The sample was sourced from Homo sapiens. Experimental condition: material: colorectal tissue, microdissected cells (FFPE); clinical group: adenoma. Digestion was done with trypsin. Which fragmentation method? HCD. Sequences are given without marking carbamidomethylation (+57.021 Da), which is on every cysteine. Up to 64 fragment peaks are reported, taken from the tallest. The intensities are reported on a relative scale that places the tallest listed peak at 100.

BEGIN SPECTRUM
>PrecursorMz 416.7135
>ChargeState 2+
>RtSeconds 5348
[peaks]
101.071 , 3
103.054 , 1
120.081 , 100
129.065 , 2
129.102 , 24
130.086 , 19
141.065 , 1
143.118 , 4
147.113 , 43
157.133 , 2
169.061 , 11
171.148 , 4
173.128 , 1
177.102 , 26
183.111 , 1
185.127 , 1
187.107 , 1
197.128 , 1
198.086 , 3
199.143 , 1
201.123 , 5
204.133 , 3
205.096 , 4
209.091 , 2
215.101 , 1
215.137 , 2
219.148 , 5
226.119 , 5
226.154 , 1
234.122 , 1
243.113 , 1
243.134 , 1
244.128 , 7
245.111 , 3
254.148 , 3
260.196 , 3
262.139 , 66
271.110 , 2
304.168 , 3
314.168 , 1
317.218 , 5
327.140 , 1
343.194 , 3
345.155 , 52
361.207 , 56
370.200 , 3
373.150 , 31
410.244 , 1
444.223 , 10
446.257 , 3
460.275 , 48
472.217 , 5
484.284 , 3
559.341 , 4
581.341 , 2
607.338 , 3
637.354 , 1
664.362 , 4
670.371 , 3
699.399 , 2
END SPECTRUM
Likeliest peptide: [Gln->pyro-Glu]-QGGFVVDK (prob. 99%)
Molecular formula: C38H57N9O12; Monoisotopic mass: 831.4127 Da; Matched intensity: 87%; Bonds covered: 6 of 7; Source protein: Calcium-activated chloride channel regulator 1 (CLCA1, A8K7I4); Position in protein: 539-546; Precursor neutral mass: 831.412 Da; Order not shown by the fragments: Q1-G2
Marked peaks: 120.08 [imm F], 262.14 [y2], 361.21 [y3], 345.16 [a4], 460.28 [y4], 147.11 [y1], 373.15 [b4], 177.10 [int. GF-CO], 129.10 [y1-H2O], 130.09 [y1-NH3], 169.06 [b2], 444.22 [a5], 244.13 [y2-H2O], 472.22 [b5], 205.10 [int. GF], 664.36 [y6], 171.15 [int. VV-CO], 198.09 [a3], 607.34 [y5], 101.07 [imm Q], 343.19 [y3-H2O], 245.11 [y2-NH3], 215.10 [int. VD], 314.17 [int. VVD], 187.11 [int. VD-CO], 199.14 [int. VV], 141.07 [a2]